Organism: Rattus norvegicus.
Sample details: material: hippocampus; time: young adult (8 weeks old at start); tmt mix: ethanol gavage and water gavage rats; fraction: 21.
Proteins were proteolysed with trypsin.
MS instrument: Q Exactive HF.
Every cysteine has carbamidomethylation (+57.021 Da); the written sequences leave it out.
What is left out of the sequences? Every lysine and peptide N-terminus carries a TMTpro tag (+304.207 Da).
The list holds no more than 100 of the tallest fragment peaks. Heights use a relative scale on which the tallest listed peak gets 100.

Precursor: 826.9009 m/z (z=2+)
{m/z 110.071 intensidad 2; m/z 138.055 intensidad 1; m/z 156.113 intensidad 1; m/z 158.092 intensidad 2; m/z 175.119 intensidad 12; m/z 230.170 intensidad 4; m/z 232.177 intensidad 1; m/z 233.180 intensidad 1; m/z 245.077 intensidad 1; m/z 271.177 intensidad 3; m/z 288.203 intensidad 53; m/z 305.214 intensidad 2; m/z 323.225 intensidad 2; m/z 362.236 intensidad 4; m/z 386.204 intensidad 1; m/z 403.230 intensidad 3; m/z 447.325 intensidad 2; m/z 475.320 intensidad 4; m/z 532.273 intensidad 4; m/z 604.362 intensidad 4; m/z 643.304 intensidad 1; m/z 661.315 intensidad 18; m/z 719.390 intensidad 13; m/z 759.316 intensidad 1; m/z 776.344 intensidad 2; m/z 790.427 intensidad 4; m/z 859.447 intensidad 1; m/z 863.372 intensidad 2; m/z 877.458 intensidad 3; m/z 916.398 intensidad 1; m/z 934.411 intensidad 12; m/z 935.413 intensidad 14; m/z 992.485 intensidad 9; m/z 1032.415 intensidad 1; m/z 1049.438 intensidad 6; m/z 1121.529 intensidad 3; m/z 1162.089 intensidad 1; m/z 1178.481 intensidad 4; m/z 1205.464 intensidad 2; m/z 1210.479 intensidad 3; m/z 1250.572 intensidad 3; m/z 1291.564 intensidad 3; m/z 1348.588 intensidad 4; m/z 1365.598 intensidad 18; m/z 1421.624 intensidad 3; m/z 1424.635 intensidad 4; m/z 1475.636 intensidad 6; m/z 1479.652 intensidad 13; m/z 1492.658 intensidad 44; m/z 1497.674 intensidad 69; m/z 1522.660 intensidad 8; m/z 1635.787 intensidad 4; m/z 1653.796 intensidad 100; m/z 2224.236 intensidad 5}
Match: GIEDASDEEDLR, 99%
Molecular formula: C61[13C]7H110N16[15N]2O29 | Matched intensity: 44% | Bond coverage: 11 of 11 | Source protein: Protein kinase C and casein kinase substrate in neurons 3 (Pacsin3, A0A8I6AS02) | Measured neutral mass: 1651.787 Da | Residues whose order the peaks leave open: none
Peaks accounted for: [(158.092, "y1-NH3"), (175.119, "y1"), (245.077, "int ED"), (271.177, "y2-NH3"), (288.203, "y2"), (305.214, "cleaved tag"), (362.236, "b1"), (386.204, "y3-NH3"), (403.230, "y3"), (447.325, "a2"), (475.320, "b2"), (532.273, "y4"), (604.362, "b3"), (643.304, "y5-H2O"), (661.315, "y5"), (719.390, "b4"), (759.316, "y6-NH3"), (776.344, "y6"), (790.427, "b5"), (859.447, "b6-H2O"), (863.372, "y7"), (877.458, "b6"), (916.398, "y8-H2O"), (934.411, "y8"), (935.413, "y8+i"), (992.485, "b7"), (1032.415, "y9-NH3"), (1049.438, "y9"), (1121.529, "b8"), (1178.481, "y10"), (1250.572, "b9"), (1291.564, "y11"), (1365.598, "b10")]